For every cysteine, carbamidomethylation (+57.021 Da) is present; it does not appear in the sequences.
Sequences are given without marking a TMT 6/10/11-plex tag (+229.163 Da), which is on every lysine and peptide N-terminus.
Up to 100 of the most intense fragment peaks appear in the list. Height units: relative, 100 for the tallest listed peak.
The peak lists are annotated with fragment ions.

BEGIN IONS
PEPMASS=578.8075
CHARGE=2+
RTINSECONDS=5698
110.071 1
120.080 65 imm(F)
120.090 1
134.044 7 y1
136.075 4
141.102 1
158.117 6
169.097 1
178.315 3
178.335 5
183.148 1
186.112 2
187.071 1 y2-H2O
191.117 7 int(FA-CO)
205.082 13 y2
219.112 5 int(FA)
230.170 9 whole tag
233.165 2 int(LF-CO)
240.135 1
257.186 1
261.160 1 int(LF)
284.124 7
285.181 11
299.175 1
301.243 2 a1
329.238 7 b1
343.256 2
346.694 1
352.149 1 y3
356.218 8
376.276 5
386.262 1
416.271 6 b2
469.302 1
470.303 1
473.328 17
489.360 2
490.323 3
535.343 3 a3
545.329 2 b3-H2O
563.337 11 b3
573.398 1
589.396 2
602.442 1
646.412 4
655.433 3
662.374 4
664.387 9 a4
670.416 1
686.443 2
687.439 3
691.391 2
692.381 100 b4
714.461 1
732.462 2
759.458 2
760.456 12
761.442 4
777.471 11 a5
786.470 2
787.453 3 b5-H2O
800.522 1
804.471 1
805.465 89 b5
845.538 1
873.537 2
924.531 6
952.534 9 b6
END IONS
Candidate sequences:
1) VSFELFAD (99%)
Precursor mass error: -0.9 ppm; Backbone bonds with an ion: 7 of 7; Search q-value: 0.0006; Protein's organism: Homo sapiens; Observed mass: 1155.600 Da; Order not fixed by the main ion series: none

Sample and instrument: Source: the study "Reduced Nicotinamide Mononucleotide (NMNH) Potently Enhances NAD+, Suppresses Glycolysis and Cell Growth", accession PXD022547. Sample from Homo sapiens. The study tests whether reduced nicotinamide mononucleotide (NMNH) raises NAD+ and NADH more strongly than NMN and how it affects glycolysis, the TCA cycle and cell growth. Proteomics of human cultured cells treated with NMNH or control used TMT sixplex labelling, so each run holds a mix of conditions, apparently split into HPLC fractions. Proteins were cut into peptides with trypsin. These are HCD spectra acquired on Orbitrap Fusion Lumos.